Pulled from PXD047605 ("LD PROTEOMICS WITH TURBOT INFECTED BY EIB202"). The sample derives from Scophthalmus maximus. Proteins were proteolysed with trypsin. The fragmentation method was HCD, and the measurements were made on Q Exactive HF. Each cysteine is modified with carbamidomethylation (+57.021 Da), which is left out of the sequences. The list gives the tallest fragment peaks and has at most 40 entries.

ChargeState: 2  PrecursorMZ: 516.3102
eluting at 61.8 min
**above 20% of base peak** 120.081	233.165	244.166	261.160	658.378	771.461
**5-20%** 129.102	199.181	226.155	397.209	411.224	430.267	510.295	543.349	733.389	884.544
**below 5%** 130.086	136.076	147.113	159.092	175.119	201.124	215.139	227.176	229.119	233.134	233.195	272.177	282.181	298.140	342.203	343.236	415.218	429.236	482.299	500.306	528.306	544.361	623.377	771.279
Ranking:
  FLIDLSVPK	99%
Formula: C50H82N10O13
Calculated mass: 1030.6063 Da
Error: -0.4 ppm
Explained intensity: 87%
Cleavages seen: 8 of 8
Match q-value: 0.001
Residues the ladder does not order: none
Assignments: 147.113 -> y1; 244.166 -> y2; 343.236 -> y3; 430.267 -> y4; 543.349 -> y5; 272.177 -> y5++; 658.378 -> y6; 771.461 -> y7; 884.544 -> y8; 261.160 -> b2; 129.102 -> y1-H2O; 130.086 -> y1-NH3; 226.155 -> y2-H2O; 233.165 -> a2; 199.181 -> internal LI-CO; 201.124 -> internal LS; 227.176 -> internal LI; 229.119 -> internal ID; 342.203 -> internal LID; 415.218 -> internal DLSV; 429.236 -> internal IDLS; 120.081 -> imm. F